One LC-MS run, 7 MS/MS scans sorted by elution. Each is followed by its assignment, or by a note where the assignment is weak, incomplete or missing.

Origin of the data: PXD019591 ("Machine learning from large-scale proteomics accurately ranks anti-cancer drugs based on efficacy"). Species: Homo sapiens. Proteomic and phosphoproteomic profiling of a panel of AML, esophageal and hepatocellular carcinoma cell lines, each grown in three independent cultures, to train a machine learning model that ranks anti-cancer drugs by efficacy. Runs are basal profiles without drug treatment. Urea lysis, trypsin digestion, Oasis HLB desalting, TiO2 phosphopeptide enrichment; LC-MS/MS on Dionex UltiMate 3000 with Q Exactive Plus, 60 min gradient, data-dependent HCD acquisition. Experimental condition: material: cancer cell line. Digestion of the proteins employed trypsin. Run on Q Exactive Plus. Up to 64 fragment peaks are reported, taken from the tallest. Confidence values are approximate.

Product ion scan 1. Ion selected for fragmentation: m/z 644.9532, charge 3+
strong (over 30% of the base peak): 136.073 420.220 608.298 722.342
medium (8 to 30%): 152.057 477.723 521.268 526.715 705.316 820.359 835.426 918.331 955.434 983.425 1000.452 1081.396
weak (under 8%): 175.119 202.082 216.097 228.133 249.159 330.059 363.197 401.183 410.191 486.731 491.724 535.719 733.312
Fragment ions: 175.119 [y1] | 202.082 [int(NS)] | 216.097 [b2] | 228.133 [int(IN)] | 363.197 [y3] | 420.220 [y4] | 521.268 [y5] | 608.298 [y6] | 705.316 [y7-NH3] | 722.342 [y7] | 835.426 [y8] | 918.331 [b9-NH3] | 1000.452 [b10-H3PO4] | 1081.396 [b10-NH3]
Ranked matches:
1) QSLTHGS(ph)SGYINSTGSTR: 35%
2) QSLT(ph)HGSSGYINSTGSTR: 25%
3) QSLTHGSS(ph)GYINSTGSTR: 15%
4) QS(ph)LTHGSSGYINSTGSTR: 15%
Species: Homo sapiens

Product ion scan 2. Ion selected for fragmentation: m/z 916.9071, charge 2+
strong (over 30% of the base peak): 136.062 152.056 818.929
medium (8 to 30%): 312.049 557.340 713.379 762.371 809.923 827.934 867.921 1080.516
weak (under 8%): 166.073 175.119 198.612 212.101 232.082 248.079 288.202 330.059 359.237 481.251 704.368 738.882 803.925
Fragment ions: 175.119 [y1] | 212.101 [b3-H3PO4] | 288.202 [y2] | 359.237 [y3] | 557.340 [y5] | 713.379 [y13-H3PO4++] | 762.371 [y13++] | 867.921 [precursor-H3PO4++]
Ranked matches:
1) AAS(ph)PYSQRPAS(ph)PTAIR: 80%
2) AAS(ph)PYS(ph)QRPASPTAIR: 5%
Species: Homo sapiens

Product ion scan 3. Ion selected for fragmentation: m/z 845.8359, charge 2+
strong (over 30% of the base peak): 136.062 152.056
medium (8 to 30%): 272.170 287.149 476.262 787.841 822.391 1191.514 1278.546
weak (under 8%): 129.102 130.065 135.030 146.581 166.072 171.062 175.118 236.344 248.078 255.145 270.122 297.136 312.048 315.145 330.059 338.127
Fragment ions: 175.118 [y1] | 255.145 [y2-NH3] | 272.170 [y2] | 287.149 [a2] | 297.136 [b2-H2O] | 315.145 [b2] | 476.262 [y4] | 822.391 [y7] | 1191.514 [y11-H3PO4] | 1278.546 [y12-H3PO4]
Ranked matches:
1) QWSGS(ph)QDSQMGFPR: 80%
2) QWS(ph)GSQDSQMGFPR: 5%
Species: Homo sapiens

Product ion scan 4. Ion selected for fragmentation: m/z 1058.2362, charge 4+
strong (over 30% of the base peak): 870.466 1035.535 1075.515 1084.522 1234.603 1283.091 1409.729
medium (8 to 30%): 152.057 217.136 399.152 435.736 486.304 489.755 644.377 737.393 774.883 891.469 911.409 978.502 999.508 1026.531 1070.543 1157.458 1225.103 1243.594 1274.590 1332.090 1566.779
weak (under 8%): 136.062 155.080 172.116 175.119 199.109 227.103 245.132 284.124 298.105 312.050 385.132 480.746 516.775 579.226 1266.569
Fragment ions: 155.080 [int(PG)] | 175.119 [y1] | 199.109 [int(PT)] | 227.103 [int(PE)] | 284.124 [int(PGE)] | 399.152 [int(PGED)] | 435.736 [y8++] | 486.304 [y4] | 489.755 [b10-H2O++] | 644.377 [y6] | 737.393 [b7] | 774.883 [b16-H2O++] | 870.466 [y8] | 891.469 [b9-H2O] | 978.502 [b10-H2O] | 999.508 [y9] | 1070.543 [y10] | 1084.522 [y20-H3PO4++] | 1409.729 [y13] | 1566.779 [b16]
Ranked matches:
1) LQHSSALTASVEEGGVPGEDPS(ph)SRPAT(ph)PELAEPESAPTLR: 25%
2) LQHSSALTASVEEGGVPGEDPSS(ph)RPAT(ph)PELAEPESAPTLR: 20%
3) LQHSSALTASVEEGGVPGEDPS(ph)S(ph)RPATPELAEPESAPTLR: 15%
4) LQHSSALT(ph)ASVEEGGVPGEDPSSRPAT(ph)PELAEPESAPTLR: 5%

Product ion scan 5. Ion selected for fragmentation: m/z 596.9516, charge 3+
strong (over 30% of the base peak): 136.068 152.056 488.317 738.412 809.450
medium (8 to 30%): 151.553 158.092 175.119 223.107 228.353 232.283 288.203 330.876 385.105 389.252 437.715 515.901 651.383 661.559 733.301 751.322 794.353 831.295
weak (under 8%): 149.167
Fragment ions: 158.092 [y1-NH3] | 175.119 [y1] | 288.203 [y2] | 389.252 [y3] | 488.317 [y4] | 651.383 [y5] | 738.412 [y6] | 809.450 [y7]
Ranked matches:
1) S(ph)PTPESSTIASYVTLR: 50%
2) SPT(ph)PESSTIASYVTLR: 20%
3) SPTPESS(ph)TIASYVTLR: 10%
4) SPTPES(ph)STIASYVTLR: 5%
Species: Homo sapiens

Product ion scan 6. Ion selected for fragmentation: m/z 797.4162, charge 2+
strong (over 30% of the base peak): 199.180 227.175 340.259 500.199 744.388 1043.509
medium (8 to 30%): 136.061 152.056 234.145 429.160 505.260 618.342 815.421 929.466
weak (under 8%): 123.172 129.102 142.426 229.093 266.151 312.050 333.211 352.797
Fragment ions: 129.102 [y1-H2O] | 199.180 [a2] | 227.175 [b2] | 229.093 [int(NN)] | 234.145 [y2] | 333.211 [y3] | 340.259 [b3] | 505.260 [y5] | 618.342 [y6] | 744.388 [y8-H3PO4] | 815.421 [y9-H3PO4] | 929.466 [y10-H3PO4] | 1043.509 [y11-H3PO4]
Ranked matches:
1) LLLINNAGS(ph)LGDVSK: 99%
Error: +0.2 ppm | Intensity explained: 79% | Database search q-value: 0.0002 | Species: Homo sapiens

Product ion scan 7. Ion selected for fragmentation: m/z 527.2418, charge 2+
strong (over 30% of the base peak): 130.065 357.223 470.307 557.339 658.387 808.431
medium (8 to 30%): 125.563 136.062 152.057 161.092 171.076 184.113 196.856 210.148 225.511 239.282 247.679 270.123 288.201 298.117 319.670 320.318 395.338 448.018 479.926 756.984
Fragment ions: 270.123 [a2] | 288.201 [y2] | 298.117 [b2] | 357.223 [y3-H3PO4] | 470.307 [y4-H3PO4] | 557.339 [y5-H3PO4] | 658.387 [y6-H3PO4]
Ranked matches:
1) (pyro)-QWTSLS(ph)LR: 90%
Error: -0.2 ppm | Intensity explained: 46% | Species: Homo sapiens